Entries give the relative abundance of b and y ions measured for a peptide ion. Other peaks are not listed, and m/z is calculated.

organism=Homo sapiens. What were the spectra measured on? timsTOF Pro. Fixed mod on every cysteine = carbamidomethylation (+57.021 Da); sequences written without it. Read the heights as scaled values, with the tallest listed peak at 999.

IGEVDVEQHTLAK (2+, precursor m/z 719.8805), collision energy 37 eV
300.1554: 999 "b3"
331.2340: 274 "y3"
399.2238: 369 "b4"
432.2816: 725 "y4"
514.2507: 785 "b5"
569.3406: 119 "y5"
613.3192: 797 "b6"
697.3992: 559 "y6"
742.3618: 416 "b7"
826.4418: 238 "y7"
870.4203: 547 "b8"
925.5101: 559 "y8"
1007.4792: 571 "b9"
1040.5371: 999 "y9"
1108.5270: 500 "b10"
1139.6055: 535 "y10"
1325.6696: 452 "y12"

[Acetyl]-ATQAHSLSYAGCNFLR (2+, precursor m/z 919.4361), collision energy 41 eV
288.2030: 879 "y2"
414.1983: 373 "b4"
551.2573: 999 "b5"
638.2892: 466 "b6"
751.3734: 480 "b7"
766.3665: 519 "y6"
837.4036: 333 "y7"
838.4053: 533 "b8"
1000.4669: 706 "y8"
1001.4687: 573 "b9"
1087.4989: 146 "y9"

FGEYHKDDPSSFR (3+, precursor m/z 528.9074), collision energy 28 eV
205.0972: 288 "b2"
334.1397: 280 "b3"
409.2194: 264 "y3"
439.1956: 235 "b7^2"
476.2302: 171 "y8^2"
496.2514: 414 "y4"
496.7090: 723 "b8^2"
497.2031: 503 "b4"
544.7596: 638 "y9^2"
588.7515: 158 "b10^2"
593.3042: 759 "y5"
626.2913: 370 "y10^2"
690.8126: 215 "y11^2"
708.3311: 276 "y6"
719.3233: 999 "y12^2"
762.3569: 158 "b6"
823.3581: 256 "y7"
877.3839: 49 "b7"
951.4531: 154 "y8"
992.4108: 110 "b8"
1088.5120: 162 "y9"

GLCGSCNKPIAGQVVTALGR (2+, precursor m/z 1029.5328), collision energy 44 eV
416.2616: 250 "y4"
616.3777: 524 "y6"
843.5047: 999 "y8"
877.3655: 524 "b8"
1084.6473: 849 "y11"

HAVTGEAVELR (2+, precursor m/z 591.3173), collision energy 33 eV
209.1033: 686 "b2"
288.2030: 390 "y2"
308.1717: 508 "b3"
409.2194: 643 "b4"
516.3140: 169 "y4"
587.3511: 186 "y5"
666.3206: 457 "b7"
765.3890: 584 "b8"
773.4152: 525 "y7"
874.4629: 483 "y8"
894.4316: 440 "b9"
973.5313: 999 "y9"
1044.5684: 220 "y10"

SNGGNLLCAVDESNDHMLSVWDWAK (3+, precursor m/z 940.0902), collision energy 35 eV
316.1252: 363 "b4"
404.2292: 272 "y3"
430.1681: 624 "b5"
519.2562: 329 "y4"
543.2521: 488 "b6"
636.8134: 443 "y10^2"
656.3362: 352 "b7"
705.3355: 250 "y5"
794.8643: 999 "y13^2"
804.4039: 272 "y6"
816.3669: 318 "b8"
859.3856: 136 "y14^2"
887.4040: 522 "b9"
916.8990: 511 "y15^2"
964.4173: 272 "b18^2"
966.4332: 443 "y16^2"
986.4724: 125 "b10"
1001.9518: 386 "y17^2"
1081.9672: 545 "y18^2"
1138.5092: 613 "y19^2"
1150.5072: 624 "b21^2"
1195.0511: 238 "y20^2"
1252.0726: 125 "y21^2"
1272.6194: 329 "y10"
1280.5834: 659 "y22^2"
1309.0941: 659 "y23^2"